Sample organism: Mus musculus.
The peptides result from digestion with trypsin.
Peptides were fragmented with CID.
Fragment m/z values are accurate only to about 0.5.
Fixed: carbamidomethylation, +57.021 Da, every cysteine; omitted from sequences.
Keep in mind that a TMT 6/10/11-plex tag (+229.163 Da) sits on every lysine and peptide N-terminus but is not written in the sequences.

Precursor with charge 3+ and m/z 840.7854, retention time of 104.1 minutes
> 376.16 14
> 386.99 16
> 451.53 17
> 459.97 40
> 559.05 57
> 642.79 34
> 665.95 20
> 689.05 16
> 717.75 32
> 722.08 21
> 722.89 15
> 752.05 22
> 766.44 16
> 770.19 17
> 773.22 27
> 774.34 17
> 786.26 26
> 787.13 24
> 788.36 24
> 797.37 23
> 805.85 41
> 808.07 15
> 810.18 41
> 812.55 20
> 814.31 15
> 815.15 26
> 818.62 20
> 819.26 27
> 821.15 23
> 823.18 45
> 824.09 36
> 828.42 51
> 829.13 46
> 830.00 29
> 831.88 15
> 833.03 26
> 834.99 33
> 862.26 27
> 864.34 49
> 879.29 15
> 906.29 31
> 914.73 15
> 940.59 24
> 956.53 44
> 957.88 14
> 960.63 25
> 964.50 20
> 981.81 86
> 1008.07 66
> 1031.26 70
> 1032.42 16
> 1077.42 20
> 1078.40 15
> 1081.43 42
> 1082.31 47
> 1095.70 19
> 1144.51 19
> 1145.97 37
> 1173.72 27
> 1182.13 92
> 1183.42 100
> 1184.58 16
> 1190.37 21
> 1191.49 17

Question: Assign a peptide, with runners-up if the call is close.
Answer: TEVPYEELWLEEGKPSR [very high]

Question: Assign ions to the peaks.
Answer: y14^2+ 981.81 | y7 1031.26 | b3 559.05 | b14^2+ 1081.43 | b11^2+ 810.18 | b2 459.97 | b16^2+ 1173.72 | b5 819.26 | y5 773.22 | b8 1190.37 | y10^2+ 722.08 | y9^2+ 665.95 | b7 1077.42 | y8 1144.51 | y16^2+ 1095.70 | y6^2+ 451.53 | y5 iso1 774.34 | b8 iso1 1191.49 | y7 iso1 1032.42 | y5^2+ 386.99 | b7 iso1 1078.40

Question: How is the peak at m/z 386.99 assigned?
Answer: What appears at m/z 386.99 is y5^2+, namely the last 5 residues (GKPSR), charge 2+.

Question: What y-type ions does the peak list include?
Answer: y5, y6, y7, y8, y9, y10, y14 and y16.

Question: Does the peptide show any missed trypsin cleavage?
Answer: No, none.

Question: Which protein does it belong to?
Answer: GRB2-associated and regulator of MAPK protein (Garem1, Q3UFT3), residues 449 to 465.